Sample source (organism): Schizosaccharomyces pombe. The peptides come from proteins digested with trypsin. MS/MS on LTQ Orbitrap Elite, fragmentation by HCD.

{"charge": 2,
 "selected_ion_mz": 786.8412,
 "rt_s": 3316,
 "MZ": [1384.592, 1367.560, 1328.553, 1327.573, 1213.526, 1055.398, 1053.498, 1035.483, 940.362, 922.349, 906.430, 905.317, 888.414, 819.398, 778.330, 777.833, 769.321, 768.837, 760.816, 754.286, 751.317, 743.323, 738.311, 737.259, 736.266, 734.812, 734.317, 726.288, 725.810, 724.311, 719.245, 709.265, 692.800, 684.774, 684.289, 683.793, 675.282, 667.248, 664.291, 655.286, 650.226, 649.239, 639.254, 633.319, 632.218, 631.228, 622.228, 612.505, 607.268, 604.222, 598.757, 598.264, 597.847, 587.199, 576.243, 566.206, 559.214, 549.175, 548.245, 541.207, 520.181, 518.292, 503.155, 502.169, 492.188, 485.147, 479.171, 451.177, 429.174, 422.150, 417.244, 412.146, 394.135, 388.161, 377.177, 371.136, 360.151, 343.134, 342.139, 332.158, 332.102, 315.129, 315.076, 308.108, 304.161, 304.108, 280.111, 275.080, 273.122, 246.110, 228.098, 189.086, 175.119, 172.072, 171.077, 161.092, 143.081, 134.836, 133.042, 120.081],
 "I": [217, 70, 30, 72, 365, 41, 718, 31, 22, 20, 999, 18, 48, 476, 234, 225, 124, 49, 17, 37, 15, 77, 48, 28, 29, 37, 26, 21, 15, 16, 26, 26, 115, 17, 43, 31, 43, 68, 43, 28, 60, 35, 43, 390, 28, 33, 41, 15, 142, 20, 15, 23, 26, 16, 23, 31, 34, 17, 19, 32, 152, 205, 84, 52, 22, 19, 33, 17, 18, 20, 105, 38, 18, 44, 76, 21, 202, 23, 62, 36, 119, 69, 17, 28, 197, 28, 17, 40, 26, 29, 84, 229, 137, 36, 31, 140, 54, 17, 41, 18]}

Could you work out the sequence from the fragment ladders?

Precursor (2+) at m/z 786.8412: neutral mass 1571.668 Da.

Start at 19.018 (water plus a proton) and follow the y series from the C-terminus:
y1 175.119: +156.101 = R
y2 304.161: +129.042 = E
y3 417.244: +113.083 = L/I
y4 518.292: +101.048 = T
y5 633.319: +115.027 = D
y6 819.398: +186.079 = W
y7 906.430: +87.032 = S
y8 1053.498: +147.068 = F
y9 1213.526: +160.028 = C(+57.02)
y10 1327.573: +114.047 = N
y11 1384.592: +57.019 = G
MH+ exceeds the last y ion by 188.08, corresponding to maybe S + T; order not shown

The b ladder begins at 1.007 (a proton) and is read from the N-terminus:
b2 189.086: +188.079 = maybe G + M, or S + T; order not shown
b3 246.110: +57.024 = G
b4 360.151: +114.041 = N
b5 520.181: +160.030 = C(+57.02)
b6 667.248: +147.067 = F
b7 754.286: +87.038 = S
b8 940.362: +186.076 = W

Combined: {188.079}GNC[Carbamidomethyl]FSWDTLER. These steps give only the mass of each gap. L is written for L/I.

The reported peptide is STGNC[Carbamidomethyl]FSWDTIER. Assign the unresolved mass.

ST accounts for the 188.079 gap (calc. 188.080).
Calculated mass 1571.667 Da; observed 1571.668 Da.

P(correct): 99%
Explained peaks: 120.08 -> F immonium; 133.04 -> C(cam) immonium; 161.09 -> a(2); 171.08 -> b(2)-H2O; 172.07 -> int GN; 175.12 -> y(1); 189.09 -> b(2); 228.10 -> b(3)-H2O; 246.11 -> b(3); 275.08 -> int NC[Carbamidomethyl]; 280.11 -> int C[Carbamidomethyl]F-CO; 304.16 -> y(2); 308.11 -> int C[Carbamidomethyl]F; 332.10 -> int GNC[Carbamidomethyl]; 332.16 -> a(4); 342.14 -> b(4)-H2O; 360.15 -> b(4); 417.24 -> y(3); 422.15 -> int NC[Carbamidomethyl]F; 479.17 -> int GNC[Carbamidomethyl]F; 492.19 -> a(5); 502.17 -> b(5)-H2O; 503.16 -> b(5)-NH3; 518.29 -> y(4); 520.18 -> b(5); 598.26 -> y(9)-H2O 2+; 598.76 -> y(9)-NH3 2+; 607.27 -> y(9) 2+; 633.32 -> y(5); 639.25 -> a(6); 649.24 -> b(6)-H2O; 650.23 -> b(6)-NH3; 655.29 -> y(10)-H2O 2+; 664.29 -> y(10) 2+; 667.25 -> b(6); 683.79 -> y(11)-H2O 2+; 684.29 -> y(11)-NH3 2+; 692.80 -> y(11) 2+; 726.29 -> a(7); 734.32 -> y(12)-H2O 2+; 734.81 -> y(12)-NH3 2+; 736.27 -> b(7)-H2O; 737.26 -> b(7)-NH3; 743.32 -> y(12) 2+; 754.29 -> b(7); 777.83 -> prec-H2O 2+; 778.33 -> prec-NH3 2+; 819.40 -> y(6); 888.41 -> y(7)-H2O; 906.43 -> y(7); 922.35 -> b(8)-H2O; 940.36 -> b(8); 1035.48 -> y(8)-H2O; 1053.50 -> y(8); 1213.53 -> y(9); 1327.57 -> y(10); 1367.56 -> y(11)-NH3; 1384.59 -> y(11)